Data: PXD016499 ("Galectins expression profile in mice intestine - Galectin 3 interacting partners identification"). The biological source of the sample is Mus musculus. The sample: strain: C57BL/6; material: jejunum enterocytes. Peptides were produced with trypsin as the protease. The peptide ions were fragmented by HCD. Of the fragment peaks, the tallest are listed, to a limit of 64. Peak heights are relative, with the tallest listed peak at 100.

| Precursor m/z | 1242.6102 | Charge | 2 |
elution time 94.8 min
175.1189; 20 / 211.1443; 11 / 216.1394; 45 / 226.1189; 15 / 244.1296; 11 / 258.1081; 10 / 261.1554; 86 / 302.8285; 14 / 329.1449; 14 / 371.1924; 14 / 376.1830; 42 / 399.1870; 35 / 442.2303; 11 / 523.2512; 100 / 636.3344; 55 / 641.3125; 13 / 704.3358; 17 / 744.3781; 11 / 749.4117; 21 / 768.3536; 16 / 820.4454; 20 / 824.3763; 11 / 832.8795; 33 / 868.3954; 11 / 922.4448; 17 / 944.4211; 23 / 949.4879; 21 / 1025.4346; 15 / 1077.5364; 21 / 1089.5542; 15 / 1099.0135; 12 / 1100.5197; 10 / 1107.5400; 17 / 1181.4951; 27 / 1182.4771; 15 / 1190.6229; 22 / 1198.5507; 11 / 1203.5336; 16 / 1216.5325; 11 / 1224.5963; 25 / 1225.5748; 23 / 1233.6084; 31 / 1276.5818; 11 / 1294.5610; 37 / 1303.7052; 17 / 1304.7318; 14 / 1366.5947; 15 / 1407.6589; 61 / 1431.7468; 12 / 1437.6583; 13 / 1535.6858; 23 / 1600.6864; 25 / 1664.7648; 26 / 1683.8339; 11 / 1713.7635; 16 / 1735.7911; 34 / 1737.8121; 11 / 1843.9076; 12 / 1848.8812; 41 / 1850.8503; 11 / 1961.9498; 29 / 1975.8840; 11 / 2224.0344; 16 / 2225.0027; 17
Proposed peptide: [Acetyl]-IDQLEC[Carbamidomethyl]DHQLIQEALIFDNK (confidence 35%)
Precursor neutral mass: 2483.206 Da
Identified fragments:
523.2512	y4
261.1554	y2
1407.6589	b11
636.3344	y5
376.1830	y3
1848.8812	b15
1294.5610	b10
399.1870	b3
1735.7911	b14
832.8795	b13++
1233.6084	precursor-H2O++
1961.9498	b16
1181.4951	b9
1664.7648	b13
1535.6858	b12
1190.6229	y10
749.4117	y6
1077.5364	y9
949.4879	y8
820.4454	y7
1303.7052	y11
704.3358	b11++
922.4448	y15++
1107.5400	y18++
768.3536	b12++
2224.0344	b18
329.1449	internal QEA
371.1924	a3
641.3125	b5
1843.9076	y15
1099.0135	y18-NH3++
1276.5818	b10-H2O
244.1296	y2-NH3
868.3954	b14++
824.3763	b13-NH3++
442.2303	internal IQEA
1683.8339	y14
258.1081	internal QE